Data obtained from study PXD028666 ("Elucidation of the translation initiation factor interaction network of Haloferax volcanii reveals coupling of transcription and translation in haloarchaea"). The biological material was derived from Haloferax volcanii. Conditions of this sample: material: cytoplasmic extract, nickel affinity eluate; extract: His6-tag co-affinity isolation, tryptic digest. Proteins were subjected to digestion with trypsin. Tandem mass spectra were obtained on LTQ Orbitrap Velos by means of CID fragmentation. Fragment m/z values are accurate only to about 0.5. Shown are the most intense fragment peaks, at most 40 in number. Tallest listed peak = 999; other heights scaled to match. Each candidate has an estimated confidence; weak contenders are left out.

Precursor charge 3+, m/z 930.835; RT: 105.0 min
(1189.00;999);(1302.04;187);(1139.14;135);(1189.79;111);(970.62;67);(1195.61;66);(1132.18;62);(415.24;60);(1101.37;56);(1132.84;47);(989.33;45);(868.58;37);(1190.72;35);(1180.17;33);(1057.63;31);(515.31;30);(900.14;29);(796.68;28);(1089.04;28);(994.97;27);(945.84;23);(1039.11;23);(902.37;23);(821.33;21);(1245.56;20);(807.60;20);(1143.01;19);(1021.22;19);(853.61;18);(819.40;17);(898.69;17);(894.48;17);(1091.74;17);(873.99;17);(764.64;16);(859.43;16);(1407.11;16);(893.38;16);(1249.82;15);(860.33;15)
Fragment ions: {"415.24": "y4", "515.31": "b6", "970.62": "b10", "989.33": "y18 2+", "1057.63": "y10", "1089.04": "y20 2+", "1132.18": "b22 2+", "1189.00": "b23 2+", "1195.61": "b12", "1302.04": "b25 2+"}
Possible identities:
1. SGDAAIVTVRPQKPLSIEPSSEIPELG | 0.90
Modified residues: none; Elemental formula: C122H204N32O42; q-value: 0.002; Residues the ladder does not order: S1-I6, T8-V9, P11-Q12, K13-I17, E18-E22, P24-E25, L26-G27